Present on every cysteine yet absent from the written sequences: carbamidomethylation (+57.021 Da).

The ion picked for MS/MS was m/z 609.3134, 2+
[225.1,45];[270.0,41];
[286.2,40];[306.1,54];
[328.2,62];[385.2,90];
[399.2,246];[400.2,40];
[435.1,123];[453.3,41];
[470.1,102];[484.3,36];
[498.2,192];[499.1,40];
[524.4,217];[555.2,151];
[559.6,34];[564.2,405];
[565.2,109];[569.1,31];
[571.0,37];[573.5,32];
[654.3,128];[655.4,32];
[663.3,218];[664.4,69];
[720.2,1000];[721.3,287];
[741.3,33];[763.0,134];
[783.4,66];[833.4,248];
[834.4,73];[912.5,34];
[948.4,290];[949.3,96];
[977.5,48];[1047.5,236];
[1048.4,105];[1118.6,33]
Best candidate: VAVDLGVEEMR
Match confidence: 99%
Elemental formula: C51H88N14O18S
Theoretical neutral mass: 1216.6122 Da
Error: +0.1 ppm
Intensity explained: 83%
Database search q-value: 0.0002
Residues the ladder does not order: M10-R11
Fragment assignments: 306.1 = y2, 435.1 = y3, 564.2 = y4, 663.3 = y5, 720.2 = y6, 833.4 = y7, 948.4 = y8, 1047.5 = y9, 524.4 = y9(2+), 1118.6 = y10, 559.6 = y10(2+), 270.0 = b3, 385.2 = b4, 498.2 = b5, 555.2 = b6, 654.3 = b7, 783.4 = b8, 912.5 = b9, 499.1 = b5 isotope, 565.2 = y4 isotope, 655.4 = b7 isotope, 664.4 = y5 isotope, 721.3 = y6 isotope, 834.4 = y7 isotope, 949.3 = y8 isotope, 1048.4 = y9 isotope

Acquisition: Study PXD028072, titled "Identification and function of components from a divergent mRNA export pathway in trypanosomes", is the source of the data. The specimen is from Trypanosoma cruzi Dm28c. Conditions of this sample: strain: Dm28c; genotype: wild type. Protein cleavage by trypsin. Analysis was carried out on LTQ Orbitrap XL ETD. MS2 resolution: low (0.5 m/z tolerance).